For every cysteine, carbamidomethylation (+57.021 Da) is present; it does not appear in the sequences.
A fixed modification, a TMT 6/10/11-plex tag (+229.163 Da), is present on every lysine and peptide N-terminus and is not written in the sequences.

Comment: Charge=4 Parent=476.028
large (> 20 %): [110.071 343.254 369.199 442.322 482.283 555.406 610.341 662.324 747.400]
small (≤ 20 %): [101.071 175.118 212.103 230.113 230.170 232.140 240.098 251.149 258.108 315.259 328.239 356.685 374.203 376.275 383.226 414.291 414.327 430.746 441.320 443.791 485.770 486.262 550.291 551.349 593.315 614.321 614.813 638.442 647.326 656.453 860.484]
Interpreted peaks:
ion	m/z
y1	175.118
y2	232.140
y3	369.199
y4	482.283
y5	610.341
y6	747.400
y6++	374.203
y7	860.484
y7++	430.746
b1	343.254
b2	442.322
b3	555.406
b4	656.453
y5-NH3	593.315
y8-NH3++	486.262
y9-H2O++	550.291
y10-H2O++	614.321
y10-NH3++	614.813
b4-H2O	638.442
a1	315.259
a2	414.327
TQ-H2O internal	212.103
TQ internal	230.113
QE-H2O internal	240.098
LH internal	251.149
QE internal	258.108
immonium Q	101.071
immonium H	110.071
tag ion	230.170
Sequences that fit:
- LVLTQEQLHQLHGR (prob. 99%)
PTMs: only the fixed ones
Monoisotopic mass: 1900.0846 Da
Explained intensity: 84%
Cleavages seen: 11 of 13
Taxon: Felis catus

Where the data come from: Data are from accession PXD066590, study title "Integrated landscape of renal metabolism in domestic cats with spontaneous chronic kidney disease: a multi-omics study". The specimen is from Felis catus. Recorded for this sample: material: kidney medulla. Protease used: trypsin. Tandem mass spectra were obtained on Orbitrap Fusion Lumos.